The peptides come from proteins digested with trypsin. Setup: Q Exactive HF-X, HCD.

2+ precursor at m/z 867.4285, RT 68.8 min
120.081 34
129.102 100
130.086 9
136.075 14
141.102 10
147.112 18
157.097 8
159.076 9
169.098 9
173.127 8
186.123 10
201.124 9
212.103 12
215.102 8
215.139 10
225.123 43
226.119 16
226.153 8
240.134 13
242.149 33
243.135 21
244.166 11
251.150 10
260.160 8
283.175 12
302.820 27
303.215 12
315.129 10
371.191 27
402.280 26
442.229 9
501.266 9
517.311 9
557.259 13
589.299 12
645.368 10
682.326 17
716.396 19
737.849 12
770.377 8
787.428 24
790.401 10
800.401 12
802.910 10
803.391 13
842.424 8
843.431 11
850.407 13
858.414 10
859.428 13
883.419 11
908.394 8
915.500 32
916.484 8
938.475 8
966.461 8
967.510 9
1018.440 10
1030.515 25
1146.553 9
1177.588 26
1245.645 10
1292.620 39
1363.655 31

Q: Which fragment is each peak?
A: y1 (147.112), y2 (303.215), y3 (402.280), y4 (517.311), y5 (645.368), y6 (716.396), y7 (787.428), y8 (915.500), y9 (1030.515), y10 (1177.588), y10(2+) (589.299), y11 (1292.620), y12 (1363.655), y12(2+) (682.326), y14(2+) (802.910), b2 (243.135), b3 (371.191), b4 (442.229), b5 (557.259), b9 (1018.440), y1-H2O (129.102), y1-NH3 (130.086), y13-NH3(2+) (737.849), b2-H2O (225.123), a2 (215.139), precursor-H2O(2+) (858.414), int. DV (215.102), int. LQ (242.149), int. QAD (315.129), imm. F (120.081)

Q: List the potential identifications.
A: (ac)-SLQADFDQAAQDVRK
Confidence: confident, 99%
Other candidates: nothing close

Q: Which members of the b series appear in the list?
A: b2, b3, b4, b5 and b9.

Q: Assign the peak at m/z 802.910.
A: The m/z 802.910 peak is y14(2+), meaning the last 14 residues (LQADFDQAAQDVRK), charge 2+.